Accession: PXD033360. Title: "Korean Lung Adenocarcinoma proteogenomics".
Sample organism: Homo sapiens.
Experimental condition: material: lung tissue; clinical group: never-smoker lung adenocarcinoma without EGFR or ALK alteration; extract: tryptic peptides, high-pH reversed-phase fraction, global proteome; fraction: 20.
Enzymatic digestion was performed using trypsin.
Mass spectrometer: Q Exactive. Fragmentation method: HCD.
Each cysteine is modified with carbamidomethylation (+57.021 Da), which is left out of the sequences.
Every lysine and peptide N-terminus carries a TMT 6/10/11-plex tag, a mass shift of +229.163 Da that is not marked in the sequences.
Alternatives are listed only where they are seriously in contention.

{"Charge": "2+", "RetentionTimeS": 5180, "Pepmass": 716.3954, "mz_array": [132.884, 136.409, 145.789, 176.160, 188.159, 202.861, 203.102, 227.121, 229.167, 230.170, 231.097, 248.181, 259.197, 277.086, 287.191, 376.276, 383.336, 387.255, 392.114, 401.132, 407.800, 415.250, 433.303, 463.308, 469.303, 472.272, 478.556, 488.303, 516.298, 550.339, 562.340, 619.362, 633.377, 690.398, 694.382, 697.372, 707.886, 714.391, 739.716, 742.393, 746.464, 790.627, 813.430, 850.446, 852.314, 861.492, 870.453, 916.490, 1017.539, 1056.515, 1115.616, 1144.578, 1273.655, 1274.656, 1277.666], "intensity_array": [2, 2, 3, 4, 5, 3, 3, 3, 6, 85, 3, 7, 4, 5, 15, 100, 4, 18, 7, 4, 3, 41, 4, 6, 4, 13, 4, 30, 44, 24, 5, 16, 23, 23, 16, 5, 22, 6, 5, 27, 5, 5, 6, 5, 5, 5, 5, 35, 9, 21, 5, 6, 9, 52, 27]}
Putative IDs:
  GQTPEAGADK (near certain, 99%)
Modifications: only the fixed ones
Monoisotopic mass: 1430.7771 Da
Mass error: -0.6 ppm
Backbone bonds with an ion: 7 of 9
Source protein: Sperm-associated antigen 1 (SPAG1, Q07617)
Residues: 407-416
Protein's organism: Homo sapiens
Measured neutral mass: 1430.776 Da
Residues whose order the peaks leave open: P4-E5, A8-D9
Identified fragments: 376.276 (y1), 562.340 (y3), 619.362 (y4), 690.398 (y5), 916.490 (y7), 1017.539 (y8), 287.191 (b1), 415.250 (b2), 516.298 (b3), 742.393 (b5), 813.430 (b6), 870.453 (b7), 1056.515 (b9), 259.197 (a1), 387.255 (a2), 488.303 (a3), 707.886 (precursor-17^2), 230.170 (cleaved tag)